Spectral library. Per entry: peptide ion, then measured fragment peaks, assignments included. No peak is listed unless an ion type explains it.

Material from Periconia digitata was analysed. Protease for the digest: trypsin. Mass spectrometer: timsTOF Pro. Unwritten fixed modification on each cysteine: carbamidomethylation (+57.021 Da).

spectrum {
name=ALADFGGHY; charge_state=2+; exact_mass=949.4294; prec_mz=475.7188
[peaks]
319.133 (0.06) [y2] 433.178 (0.12) [y4] 580.247 (0.20) [y5]
677.263 (0.06) [y6-H2O] 695.271 (0.39) [y6] 748.300 (0.07) [y7-H2O]
766.312 (1.00) [y7] 879.393 (0.06) [y8]
}
Match confidence: 99%